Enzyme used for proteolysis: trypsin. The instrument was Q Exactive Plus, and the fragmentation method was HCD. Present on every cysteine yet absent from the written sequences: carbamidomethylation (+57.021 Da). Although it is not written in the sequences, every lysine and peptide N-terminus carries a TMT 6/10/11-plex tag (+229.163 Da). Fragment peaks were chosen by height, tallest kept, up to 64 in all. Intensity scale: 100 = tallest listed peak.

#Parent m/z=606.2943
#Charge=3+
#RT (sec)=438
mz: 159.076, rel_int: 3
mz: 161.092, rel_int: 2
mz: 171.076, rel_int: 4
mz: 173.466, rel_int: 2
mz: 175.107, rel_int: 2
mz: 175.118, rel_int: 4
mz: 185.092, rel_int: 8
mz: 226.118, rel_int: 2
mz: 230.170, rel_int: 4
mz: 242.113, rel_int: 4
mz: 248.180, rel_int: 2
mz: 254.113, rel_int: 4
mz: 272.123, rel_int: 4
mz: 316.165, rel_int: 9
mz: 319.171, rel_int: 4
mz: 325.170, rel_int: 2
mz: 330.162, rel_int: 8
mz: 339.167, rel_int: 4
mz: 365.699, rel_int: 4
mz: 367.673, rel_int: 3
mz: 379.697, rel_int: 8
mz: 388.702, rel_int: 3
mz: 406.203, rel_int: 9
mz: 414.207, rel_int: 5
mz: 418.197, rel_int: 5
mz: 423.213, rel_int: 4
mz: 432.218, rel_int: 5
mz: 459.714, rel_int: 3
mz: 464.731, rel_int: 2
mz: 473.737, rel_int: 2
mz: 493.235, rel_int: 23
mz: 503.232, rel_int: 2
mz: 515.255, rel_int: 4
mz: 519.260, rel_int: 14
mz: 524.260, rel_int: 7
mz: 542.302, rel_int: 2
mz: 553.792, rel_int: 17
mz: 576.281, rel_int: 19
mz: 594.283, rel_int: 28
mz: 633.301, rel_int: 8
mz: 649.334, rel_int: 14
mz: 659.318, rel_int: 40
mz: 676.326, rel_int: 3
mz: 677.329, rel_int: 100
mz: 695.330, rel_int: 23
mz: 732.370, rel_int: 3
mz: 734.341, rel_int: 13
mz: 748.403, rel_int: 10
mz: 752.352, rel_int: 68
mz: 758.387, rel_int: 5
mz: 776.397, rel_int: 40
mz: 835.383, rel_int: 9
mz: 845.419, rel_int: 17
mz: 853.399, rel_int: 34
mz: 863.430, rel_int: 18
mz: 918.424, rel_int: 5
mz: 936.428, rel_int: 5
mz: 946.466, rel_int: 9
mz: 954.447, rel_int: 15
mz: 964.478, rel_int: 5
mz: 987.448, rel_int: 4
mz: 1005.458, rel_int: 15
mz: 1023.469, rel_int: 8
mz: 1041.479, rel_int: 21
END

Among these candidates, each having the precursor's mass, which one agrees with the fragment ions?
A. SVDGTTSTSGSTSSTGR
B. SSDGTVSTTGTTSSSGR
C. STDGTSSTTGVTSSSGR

The answer is B.

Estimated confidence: almost certain, 99%
Fragment assignments:
677.329 b5
752.352 y8
776.397 b6
659.318 b5-H2O
853.399 y9
594.283 y6
695.330 y7
493.235 y5
1041.479 y11
576.281 b4
863.430 b7
845.419 b7-H2O
954.447 y10
649.334 a5
519.260 b3
734.341 y8-H2O
748.403 a6
406.203 y4
835.383 y9-H2O
946.466 b8-H2O
1023.469 y11-H2O
758.387 b6-H2O
418.197 y9-H2O++
936.428 y10-H2O
964.478 b8
339.167 y7-H2O++
319.171 y3
175.118 y1
230.170 whole tag
159.076 internal-GT
367.673 y8-H2O++